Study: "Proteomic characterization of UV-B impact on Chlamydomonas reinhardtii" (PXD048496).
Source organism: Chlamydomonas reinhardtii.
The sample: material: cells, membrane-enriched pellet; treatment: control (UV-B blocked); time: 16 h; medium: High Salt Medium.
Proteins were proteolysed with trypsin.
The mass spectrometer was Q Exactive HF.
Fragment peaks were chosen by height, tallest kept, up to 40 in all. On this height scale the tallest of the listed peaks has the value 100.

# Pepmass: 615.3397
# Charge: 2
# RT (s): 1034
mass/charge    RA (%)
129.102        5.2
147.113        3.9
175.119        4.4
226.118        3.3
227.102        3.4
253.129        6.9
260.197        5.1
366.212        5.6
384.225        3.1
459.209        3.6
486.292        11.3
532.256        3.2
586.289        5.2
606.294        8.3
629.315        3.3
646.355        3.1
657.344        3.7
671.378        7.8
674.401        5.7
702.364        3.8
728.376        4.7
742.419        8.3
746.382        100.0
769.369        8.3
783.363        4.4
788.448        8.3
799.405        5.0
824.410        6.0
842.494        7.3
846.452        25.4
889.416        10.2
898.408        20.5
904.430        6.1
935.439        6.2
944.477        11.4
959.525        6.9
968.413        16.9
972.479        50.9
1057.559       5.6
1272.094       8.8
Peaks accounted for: y1 +K = 147.113, y8 = 846.452, y9 +L = 959.525, b3 +(fo)-NKL = 384.225, y1-H2O = 129.102, y6-NH3 = 629.315, b2-H2O = 253.129, b3-H2O = 366.212, b7-H2O = 824.410
Peptide: (fo)-NKLVTEEVAAK
Confidence in the match: long shot, 35%